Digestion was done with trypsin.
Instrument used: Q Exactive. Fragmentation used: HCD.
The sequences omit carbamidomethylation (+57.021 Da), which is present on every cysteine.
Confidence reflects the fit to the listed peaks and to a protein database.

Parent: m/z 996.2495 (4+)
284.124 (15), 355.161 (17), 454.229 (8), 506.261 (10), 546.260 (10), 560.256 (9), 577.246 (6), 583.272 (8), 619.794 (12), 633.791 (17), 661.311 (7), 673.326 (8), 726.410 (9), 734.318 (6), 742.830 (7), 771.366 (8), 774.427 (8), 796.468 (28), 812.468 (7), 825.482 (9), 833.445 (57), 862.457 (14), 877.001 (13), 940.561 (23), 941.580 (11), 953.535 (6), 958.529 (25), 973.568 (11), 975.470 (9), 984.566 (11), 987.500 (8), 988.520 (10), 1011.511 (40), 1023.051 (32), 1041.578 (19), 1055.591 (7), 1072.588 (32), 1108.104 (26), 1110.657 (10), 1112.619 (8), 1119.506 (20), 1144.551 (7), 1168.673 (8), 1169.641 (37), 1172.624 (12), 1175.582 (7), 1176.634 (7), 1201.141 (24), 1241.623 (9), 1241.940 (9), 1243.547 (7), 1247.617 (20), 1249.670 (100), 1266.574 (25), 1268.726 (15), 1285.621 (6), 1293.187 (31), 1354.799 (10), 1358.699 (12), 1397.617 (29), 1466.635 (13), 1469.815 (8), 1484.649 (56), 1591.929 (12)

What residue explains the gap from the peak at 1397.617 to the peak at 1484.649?
Measured gap 87.032 versus residue mass 87.032: a match to serine (S).

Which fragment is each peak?
y7+ = 812.468, y8+ = 940.561, y9+ = 1055.591, y10+ = 1168.673, y13+ = 1469.815, y16++ = 877.001, y17++ = 958.529, y18++ = 1023.051, y19++ = 1072.588, y20++ = 1108.104, y21++ = 1172.624, y22++ = 1201.141, y23++ = 1249.670, y23+++ = 833.445, y24++ = 1293.187, y24+++ = 862.457, y25++ = 1358.699, y33+++ = 1247.617, b9+ = 1119.506, b9++ = 560.256, b10+ = 1266.574, b10++ = 633.791, b11+ = 1397.617, b12+ = 1484.649, b12++ = 742.830, y13-H2O++ = 726.410, b12-H2O+ = 1466.635, b12-NH3++ = 734.318, int. PGE = 284.124, int. PGEA = 355.161, int. PGEAV = 454.229, int. PGEAVE = 583.272

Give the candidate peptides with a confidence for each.
IQQDTDRDFFMSPGEAVEYGLIDSVIDKRPIQAVE
Probability: 99%

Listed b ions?
b9, b10, b11 and b12.

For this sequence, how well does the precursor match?
The calculated m/z is 996.2439, so the error is +5.6 ppm.

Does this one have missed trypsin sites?
Yes: after R7 and K28 (2 in all).

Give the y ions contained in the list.
y7, y8, y9, y10, y13, y16, y17, y18, y19, y20, y21, y22, y23, y24, y25 and y33.